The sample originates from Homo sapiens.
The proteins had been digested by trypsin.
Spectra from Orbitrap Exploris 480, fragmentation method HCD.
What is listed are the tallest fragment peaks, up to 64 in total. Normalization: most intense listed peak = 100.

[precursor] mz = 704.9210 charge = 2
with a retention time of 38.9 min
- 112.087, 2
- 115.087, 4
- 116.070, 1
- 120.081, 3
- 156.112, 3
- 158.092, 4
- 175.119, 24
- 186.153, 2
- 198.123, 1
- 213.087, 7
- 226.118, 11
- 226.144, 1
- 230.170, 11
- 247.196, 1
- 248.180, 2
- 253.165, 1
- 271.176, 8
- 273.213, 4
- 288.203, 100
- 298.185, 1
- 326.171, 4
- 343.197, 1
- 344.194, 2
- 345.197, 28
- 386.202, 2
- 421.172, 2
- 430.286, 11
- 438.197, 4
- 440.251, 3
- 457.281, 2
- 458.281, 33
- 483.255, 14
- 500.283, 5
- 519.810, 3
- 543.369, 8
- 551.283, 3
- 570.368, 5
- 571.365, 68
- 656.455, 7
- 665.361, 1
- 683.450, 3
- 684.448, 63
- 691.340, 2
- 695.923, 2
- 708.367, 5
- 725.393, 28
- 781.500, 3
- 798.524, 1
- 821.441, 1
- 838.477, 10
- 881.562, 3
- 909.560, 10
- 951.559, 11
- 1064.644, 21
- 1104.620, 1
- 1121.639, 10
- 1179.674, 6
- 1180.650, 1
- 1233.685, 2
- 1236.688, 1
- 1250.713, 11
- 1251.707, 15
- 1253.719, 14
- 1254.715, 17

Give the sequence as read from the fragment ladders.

The precursor has m/z 704.9210 and charge 2+, which gives a neutral mass of 1407.827 Da.

y series | from C-terminus | start H2O + H+ (19.018):
y1 175.119: +156.101 = R
y2 288.203: +113.084 = L/I
y4 500.283: +212.080 = a gap, perhaps D + P
y6 725.393: +225.110 = a gap, perhaps P + Q
y7 838.477: +113.084 = L/I
y8 951.559: +113.082 = L/I
y9 1064.644: +113.085 = L/I
From the last y ion to the intact peptide (MH+): 344.19 = D with the terminal +229.16

b series from the N-terminal end, starting value H+ (1.007):
b1 345.197: +344.190 = D with the terminal +229.16
b2 458.281: +113.084 = L/I
b3 571.365: +113.084 = L/I
b4 684.448: +113.083 = L/I
b5 781.500: +97.052 = P
b6 909.560: +128.060 = Q
b8 1121.639: +212.079 = a gap, perhaps D + P
Step from the final b ion to the whole peptide (MH+ - H2O): 269.19 = a gap, perhaps L/I + R

The steps fix [+229.1629]-DLLLPQ<gap 212.079>LR, where a mass stands for residues that they leave open. I and L are not distinguished.

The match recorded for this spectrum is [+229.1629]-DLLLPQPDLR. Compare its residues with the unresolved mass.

Gap 212.079 -> PD (212.080)
Its calculated mass is 1407.829 Da, and the precursor gives 1407.827.

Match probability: 99%
Fragment matches:
- 288.20: y2
- 571.37: b3
- 684.45: b4
- 458.28: b2
- 345.20: b1
- 725.39: y6
- 175.12: y1
- 1064.64: y9
- 483.26: y4-NH3
- 226.12: int. PQ
- 430.29: a2
- 951.56: y8
- 230.17: tag ion
- 838.48: y7
- 1121.64: b8
- 909.56: b6
- 543.37: a3
- 271.18: y2-NH3
- 213.09: int. PD
- 656.46: a4
- 500.28: y4
- 708.37: y6-NH3
- 158.09: y1-NH3
- 326.17: int. PDL
- 438.20: int. PQPD
- 881.56: a6
- 551.28: int. PQPDL
- 781.50: b5
- 386.20: y3-NH3
- 112.09: imm R-NH3
- 198.12: int. PQ-CO
- 1104.62: b8-NH3